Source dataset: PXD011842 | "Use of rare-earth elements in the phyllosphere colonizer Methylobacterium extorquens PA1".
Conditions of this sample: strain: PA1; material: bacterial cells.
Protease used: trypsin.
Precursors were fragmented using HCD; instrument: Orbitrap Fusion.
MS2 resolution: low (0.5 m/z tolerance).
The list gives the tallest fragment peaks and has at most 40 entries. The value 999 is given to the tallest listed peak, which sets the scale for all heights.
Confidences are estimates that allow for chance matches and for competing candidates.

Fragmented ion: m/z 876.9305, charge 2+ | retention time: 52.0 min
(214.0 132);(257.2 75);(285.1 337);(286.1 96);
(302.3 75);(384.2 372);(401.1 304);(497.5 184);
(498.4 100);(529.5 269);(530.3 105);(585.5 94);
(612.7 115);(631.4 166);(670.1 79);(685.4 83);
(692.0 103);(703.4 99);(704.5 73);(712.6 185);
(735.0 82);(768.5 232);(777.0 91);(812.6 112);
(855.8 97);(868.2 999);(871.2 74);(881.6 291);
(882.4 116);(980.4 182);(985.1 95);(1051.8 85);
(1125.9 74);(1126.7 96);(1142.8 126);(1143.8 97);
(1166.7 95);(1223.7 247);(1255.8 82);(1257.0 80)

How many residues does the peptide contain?
17 residues long.

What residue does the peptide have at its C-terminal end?
The residue is arginine (R).

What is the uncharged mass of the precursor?
That works out to 1751.846 Da: (m/z − 1.00728) × 2.

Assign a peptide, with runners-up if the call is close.
EAESLGDAVLHAQEAGR - very strong

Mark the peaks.
631.4 y6; 768.5 y7; 881.6 y8; 1051.8 y10; 1166.7 y11; 1223.7 y12; 612.7 y12^2+; 712.6 y14^2+; 777.0 y15^2+; 812.6 y16^2+; 530.3 b5; 285.1 y3-H2O; 703.4 y14-H2O^2+; 302.3 a3; 868.2 p-H2O^2+

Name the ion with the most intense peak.
m/z 868.2 corresponds to p-H2O^2+, i.e. the whole peptide after loss of water.